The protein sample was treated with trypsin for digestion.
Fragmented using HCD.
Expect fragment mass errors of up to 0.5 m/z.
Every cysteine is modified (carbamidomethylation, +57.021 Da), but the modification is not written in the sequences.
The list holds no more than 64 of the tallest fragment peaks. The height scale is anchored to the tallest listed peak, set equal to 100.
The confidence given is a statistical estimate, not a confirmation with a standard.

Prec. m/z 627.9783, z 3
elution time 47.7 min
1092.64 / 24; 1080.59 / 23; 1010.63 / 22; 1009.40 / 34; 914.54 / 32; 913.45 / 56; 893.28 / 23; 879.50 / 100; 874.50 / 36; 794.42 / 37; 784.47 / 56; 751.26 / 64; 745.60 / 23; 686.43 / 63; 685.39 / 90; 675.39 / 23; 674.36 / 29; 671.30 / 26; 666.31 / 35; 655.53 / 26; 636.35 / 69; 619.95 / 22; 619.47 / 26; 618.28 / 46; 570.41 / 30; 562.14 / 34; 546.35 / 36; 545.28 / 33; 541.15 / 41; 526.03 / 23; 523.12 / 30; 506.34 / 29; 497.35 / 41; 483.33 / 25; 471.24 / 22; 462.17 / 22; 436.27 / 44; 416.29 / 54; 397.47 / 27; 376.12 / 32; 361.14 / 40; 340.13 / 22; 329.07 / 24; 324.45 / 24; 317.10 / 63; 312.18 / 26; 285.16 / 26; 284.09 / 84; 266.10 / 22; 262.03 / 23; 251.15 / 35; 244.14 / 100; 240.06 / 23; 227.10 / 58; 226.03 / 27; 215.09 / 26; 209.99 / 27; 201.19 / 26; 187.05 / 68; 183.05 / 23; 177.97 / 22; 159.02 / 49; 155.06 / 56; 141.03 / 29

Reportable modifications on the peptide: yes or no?
No, none.

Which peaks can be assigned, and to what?
317.10 y3 +GLK | 416.29 y4 +V | 545.28 y5 +E | 674.36 y6 +E | 874.50 y8 +EA | 251.15 b2 +HL | 436.27 b4 +QG | 523.12 b5 +S | 636.35 b6 +L | 751.26 b7 +D | 376.12 b7^2+ | 879.50 b9 +AG | 671.30 y13-H2O^2+ | 506.34 b5-NH3

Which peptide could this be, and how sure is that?
HLQGSLDAGEEAEEVGLK
P(correct): 99%

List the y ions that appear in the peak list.
y3, y4, y5, y6 and y8.

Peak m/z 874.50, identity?
The ion at m/z 874.50 is y8, corresponding to the last 8 residues (EAEEVGLK), charge 1+.

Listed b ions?
b2, b4, b5, b6, b7 and b9.